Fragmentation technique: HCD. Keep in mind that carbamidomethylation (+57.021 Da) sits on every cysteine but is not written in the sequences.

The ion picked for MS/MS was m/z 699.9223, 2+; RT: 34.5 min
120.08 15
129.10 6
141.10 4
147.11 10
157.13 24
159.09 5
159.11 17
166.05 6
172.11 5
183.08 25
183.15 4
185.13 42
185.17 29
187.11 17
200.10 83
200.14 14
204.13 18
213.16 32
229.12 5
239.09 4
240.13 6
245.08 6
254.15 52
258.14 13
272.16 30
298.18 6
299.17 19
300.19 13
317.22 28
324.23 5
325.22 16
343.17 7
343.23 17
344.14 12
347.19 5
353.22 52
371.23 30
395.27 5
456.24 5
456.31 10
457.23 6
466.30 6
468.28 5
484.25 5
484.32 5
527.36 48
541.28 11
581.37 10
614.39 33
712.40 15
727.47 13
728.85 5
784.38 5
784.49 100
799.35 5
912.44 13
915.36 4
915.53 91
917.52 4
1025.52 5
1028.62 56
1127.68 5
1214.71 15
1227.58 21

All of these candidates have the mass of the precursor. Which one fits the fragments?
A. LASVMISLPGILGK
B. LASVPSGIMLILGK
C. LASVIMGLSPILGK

Selected: C, LASVIMGLSPILGK. Per candidate, the matched b and y ions number 10 for A, 10 for B and 15 for C.

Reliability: 99%
Fragment ions: y(1) 147.11, y(2) 204.13, y(3) 317.22, y(5) 527.36, y(6) 614.39, y(7) 727.47, y(8) 784.49, y(9) 915.53, y(10) 1028.62, y(11) 1127.68, y(12) 1214.71, b(2) 185.13, b(3) 272.16, b(4) 371.23, b(5) 484.32, y(1)-H2O 129.10, y(2)-NH3 187.11, y(3)-NH3 300.19, b(3)-H2O 254.15, b(4)-H2O 353.22, b(5)-H2O 466.30, a(2) 157.13, a(4) 343.23, internal VI-CO 185.17, internal VI 213.16, internal ASV-H2O 240.13, internal ASV 258.14, internal LSP 298.18, internal PIL 324.23